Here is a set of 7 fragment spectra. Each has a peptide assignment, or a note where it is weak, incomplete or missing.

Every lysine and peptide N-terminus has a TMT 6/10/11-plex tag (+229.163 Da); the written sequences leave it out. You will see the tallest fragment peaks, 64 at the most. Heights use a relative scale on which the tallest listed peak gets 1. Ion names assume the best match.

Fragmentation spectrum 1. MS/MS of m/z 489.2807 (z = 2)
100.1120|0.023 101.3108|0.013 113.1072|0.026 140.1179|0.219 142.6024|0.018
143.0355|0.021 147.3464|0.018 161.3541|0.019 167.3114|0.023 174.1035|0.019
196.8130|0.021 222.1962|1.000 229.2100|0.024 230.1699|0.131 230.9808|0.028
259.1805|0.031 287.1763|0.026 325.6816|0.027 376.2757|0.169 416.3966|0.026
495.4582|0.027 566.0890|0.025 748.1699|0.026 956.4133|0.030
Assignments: nothing assigned
Assignment: unidentified

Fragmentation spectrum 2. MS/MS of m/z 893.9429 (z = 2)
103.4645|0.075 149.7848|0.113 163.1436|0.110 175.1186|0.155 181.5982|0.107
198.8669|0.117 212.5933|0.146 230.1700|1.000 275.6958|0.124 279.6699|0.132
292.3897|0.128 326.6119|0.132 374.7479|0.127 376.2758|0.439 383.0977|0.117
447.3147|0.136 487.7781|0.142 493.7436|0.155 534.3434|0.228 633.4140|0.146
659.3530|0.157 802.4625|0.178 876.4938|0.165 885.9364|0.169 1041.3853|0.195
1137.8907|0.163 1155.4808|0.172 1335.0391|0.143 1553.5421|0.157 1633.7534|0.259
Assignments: nothing assigned
Assignment: not identified

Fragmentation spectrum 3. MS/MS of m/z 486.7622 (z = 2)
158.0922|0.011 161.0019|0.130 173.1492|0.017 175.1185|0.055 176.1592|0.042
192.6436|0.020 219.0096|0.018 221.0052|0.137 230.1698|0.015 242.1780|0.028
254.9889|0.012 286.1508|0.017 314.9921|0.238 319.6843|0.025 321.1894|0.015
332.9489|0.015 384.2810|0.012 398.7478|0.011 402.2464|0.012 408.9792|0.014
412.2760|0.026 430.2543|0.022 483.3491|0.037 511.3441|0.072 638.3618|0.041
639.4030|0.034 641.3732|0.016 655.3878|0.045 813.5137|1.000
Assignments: nothing assigned
Assignment: unassigned

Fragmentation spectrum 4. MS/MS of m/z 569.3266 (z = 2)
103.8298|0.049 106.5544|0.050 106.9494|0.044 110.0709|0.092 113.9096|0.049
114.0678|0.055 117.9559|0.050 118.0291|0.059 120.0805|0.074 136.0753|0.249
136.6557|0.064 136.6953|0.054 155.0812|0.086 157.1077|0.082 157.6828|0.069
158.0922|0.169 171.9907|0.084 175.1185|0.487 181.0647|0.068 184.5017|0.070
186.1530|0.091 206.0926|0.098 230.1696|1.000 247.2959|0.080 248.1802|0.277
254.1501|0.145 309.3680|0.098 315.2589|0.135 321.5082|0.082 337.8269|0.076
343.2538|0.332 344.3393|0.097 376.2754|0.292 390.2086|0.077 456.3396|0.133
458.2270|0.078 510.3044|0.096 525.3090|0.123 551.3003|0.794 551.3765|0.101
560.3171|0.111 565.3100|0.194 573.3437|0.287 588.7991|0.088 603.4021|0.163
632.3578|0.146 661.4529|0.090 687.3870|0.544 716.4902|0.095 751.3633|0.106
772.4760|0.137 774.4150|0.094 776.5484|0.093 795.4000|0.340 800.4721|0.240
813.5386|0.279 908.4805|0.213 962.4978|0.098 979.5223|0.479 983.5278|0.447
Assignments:
  175.12 y1
  565.31 y4
  795.40 y6
  343.25 b1
  573.34 b3
  687.39 b4
  800.47 b5
  157.11 y1-H2O
  158.09 y1-NH3
  315.26 a1
  772.48 a5
  560.32 p-H2O++
  458.23 internal-TENL
  136.08 Y immonium
  230.17 cleaved tag
Assignment: ITENLYR (prob. 0.50)

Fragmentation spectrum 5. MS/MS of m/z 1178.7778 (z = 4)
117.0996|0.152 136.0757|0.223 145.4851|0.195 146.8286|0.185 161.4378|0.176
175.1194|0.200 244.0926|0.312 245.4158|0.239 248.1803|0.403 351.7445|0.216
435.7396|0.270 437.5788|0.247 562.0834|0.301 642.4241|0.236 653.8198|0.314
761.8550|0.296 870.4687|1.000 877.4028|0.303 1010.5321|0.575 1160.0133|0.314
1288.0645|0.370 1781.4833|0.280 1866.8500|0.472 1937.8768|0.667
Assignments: nothing assigned
Assignment: no confident match

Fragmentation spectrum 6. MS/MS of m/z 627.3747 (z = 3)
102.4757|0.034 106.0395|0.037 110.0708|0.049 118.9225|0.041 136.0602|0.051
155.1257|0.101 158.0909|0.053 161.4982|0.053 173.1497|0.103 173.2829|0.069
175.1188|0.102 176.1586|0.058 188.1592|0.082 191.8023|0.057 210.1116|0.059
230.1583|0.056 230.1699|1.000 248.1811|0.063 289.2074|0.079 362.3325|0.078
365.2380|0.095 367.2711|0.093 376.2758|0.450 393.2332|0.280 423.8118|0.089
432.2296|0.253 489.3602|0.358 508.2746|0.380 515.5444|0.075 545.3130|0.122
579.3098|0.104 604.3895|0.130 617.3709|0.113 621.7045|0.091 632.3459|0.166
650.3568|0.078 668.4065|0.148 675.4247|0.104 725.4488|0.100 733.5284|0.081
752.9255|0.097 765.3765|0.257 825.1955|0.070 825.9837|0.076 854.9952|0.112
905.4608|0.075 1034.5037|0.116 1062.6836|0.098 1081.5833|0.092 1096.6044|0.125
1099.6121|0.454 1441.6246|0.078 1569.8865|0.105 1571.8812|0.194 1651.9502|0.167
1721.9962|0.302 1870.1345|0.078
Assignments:
  376.28 y1
  733.53 y2
  367.27 y2++
  423.81 y3++
  1062.68 y5
  668.41 y7++
  432.23 b2
  545.31 b3
  632.35 b4
  905.46 b6
  1034.50 b7
  752.93 b9++
  289.21 a1
  621.70 p-NH3+++
  230.17 cleaved tag
Assignment: SDLSWSELKK (prob. 0.98)
PTMs: only the fixed ones | Mass error: -0.0 ppm | Matched intensity: 37% | Species: Canis lupus

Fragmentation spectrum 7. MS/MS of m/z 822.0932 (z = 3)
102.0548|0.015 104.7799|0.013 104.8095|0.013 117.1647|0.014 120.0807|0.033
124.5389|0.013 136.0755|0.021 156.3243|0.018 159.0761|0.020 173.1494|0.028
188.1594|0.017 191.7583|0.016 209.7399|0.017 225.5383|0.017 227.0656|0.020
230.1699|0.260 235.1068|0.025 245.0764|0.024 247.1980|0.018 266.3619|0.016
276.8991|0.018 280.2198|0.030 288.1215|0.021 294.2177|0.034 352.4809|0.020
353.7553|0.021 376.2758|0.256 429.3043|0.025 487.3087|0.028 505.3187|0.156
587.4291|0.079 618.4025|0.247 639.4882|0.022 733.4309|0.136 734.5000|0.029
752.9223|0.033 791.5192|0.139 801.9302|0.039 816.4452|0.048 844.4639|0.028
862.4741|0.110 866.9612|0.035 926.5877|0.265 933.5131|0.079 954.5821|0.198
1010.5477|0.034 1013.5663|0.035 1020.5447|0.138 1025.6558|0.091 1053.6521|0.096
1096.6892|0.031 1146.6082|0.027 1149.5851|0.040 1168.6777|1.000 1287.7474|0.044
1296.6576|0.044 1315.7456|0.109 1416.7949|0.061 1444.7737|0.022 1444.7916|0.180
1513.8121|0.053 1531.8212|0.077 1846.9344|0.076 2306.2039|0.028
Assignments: nothing assigned
Assignment: no peptide assigned

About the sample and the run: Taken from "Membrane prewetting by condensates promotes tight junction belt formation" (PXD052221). The sample is from Canis lupus familiaris. Proteins were proteolysed with trypsin. Instrument for these spectra: Orbitrap Fusion Lumos.